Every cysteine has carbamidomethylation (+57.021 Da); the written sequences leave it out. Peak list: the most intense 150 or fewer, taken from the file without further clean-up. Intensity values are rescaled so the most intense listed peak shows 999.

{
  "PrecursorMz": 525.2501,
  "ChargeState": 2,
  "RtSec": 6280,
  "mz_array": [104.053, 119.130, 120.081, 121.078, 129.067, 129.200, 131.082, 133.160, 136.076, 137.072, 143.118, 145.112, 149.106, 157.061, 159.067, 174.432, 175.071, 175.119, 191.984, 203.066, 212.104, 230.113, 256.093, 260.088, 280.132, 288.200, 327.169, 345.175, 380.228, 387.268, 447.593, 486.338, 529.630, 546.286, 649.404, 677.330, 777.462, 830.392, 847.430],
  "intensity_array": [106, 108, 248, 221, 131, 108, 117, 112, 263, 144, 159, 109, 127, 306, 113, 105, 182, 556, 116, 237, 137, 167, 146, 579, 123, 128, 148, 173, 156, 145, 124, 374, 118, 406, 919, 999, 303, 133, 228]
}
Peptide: SDGLMELER (0.99)
PTMs: none
Formula: C42H72N12O17S
Calculated mass: 1048.4859 Da
Bond coverage: 5 of 8
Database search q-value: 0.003
Protein: Peptidase M6-like domain-containing protein (LOC112290453, A0A7I4AJ60)
Position in protein: 447-455
Species: Physcomitrium patens
Order not shown by the fragments: S1-D2, E6-E8
Labelled peaks: Imm-M at 104.053; a2 at 175.071; y1 at 175.119; b2 at 203.066; b3 at 260.088; y4 at 546.286; y5 at 677.330; y7 at 847.430

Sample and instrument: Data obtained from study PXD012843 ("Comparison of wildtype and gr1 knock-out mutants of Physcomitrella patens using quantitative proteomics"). The biological material was derived from Physcomitrium patens. The sample: material: protonema; treatment: low light; mixed genotypes: wild type background (plastid roGFP2 sensor line) and gr1 knockout. Digestion of the proteins employed trypsin. Mass spectrometer Q Exactive, fragmentation HCD.